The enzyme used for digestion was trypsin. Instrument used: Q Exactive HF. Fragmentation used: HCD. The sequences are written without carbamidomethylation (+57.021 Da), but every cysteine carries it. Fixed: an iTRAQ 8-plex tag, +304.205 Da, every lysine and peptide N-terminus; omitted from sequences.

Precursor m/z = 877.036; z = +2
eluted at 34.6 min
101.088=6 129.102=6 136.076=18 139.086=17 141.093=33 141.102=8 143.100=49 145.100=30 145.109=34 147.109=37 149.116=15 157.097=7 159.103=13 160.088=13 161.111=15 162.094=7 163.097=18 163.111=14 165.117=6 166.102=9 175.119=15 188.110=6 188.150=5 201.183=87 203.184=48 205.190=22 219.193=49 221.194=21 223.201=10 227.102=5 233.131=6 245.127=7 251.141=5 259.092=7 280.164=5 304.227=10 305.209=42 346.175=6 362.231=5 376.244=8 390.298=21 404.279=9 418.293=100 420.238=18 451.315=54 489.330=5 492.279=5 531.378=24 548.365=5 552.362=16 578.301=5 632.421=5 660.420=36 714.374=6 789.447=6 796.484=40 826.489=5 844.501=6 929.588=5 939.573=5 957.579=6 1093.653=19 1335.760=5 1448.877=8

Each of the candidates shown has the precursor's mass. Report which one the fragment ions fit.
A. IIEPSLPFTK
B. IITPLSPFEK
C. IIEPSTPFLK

Choice A (IIEPSLPFTK). How many b and y ions match? 10 for A, 6 for B and 7 for C.

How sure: 99%
Labelled peaks:
tag ion 305.209
int. PFT 346.175
a1 390.298
b1 418.293
y1 451.315
b2 531.378
y2 552.362
a3 632.421
b3 660.420
y4 796.484
b5-H2O 826.489
b5 844.501
a6 929.588
b6-H2O 939.573
b6 957.579
y7 1093.653
y9 1335.760